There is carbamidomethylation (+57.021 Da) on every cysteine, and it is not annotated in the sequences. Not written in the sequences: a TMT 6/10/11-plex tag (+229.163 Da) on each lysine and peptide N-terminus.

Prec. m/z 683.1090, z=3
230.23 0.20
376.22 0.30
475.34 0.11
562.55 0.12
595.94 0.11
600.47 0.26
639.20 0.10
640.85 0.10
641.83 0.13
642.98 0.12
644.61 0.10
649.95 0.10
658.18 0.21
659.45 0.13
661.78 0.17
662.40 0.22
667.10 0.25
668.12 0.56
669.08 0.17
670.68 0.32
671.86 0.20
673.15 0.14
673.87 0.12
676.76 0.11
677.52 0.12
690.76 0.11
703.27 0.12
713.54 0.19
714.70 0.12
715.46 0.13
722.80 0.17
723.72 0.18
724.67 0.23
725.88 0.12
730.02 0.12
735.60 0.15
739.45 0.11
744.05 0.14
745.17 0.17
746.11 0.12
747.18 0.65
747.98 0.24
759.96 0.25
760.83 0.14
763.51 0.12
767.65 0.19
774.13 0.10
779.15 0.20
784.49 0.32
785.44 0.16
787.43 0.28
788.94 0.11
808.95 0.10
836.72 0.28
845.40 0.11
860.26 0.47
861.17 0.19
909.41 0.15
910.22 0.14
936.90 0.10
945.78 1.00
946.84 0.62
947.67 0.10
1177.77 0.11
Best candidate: VTVAIPLKYEVK (prob. 99%)
Formula: C89[13C]12H170N17[15N]3O23
Precursor error: -0.5 ppm
Backbone bonds with an ion: 8 of 11
Organism: Homo sapiens
Measured neutral mass: 2046.305 Da
Fragment annotation: 376.22 is y1; 475.34 is y2; 767.65 is y4; 668.12 is y7(2+); 724.67 is y8(2+); 759.96 is y9(2+); 860.26 is y11(2+); 600.47 is b4; 713.54 is b5; 640.85 is b8(2+); 722.80 is b9(2+); 787.43 is b10(2+); 836.72 is b11(2+)

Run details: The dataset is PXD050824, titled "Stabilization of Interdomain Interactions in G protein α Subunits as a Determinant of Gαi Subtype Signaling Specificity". Species: Homo sapiens. Peptides were produced with trypsin as the protease. The spectra come from Orbitrap Fusion, and fragmentation was by CID. Fragment masses are of low resolution, good to about 0.5 m/z.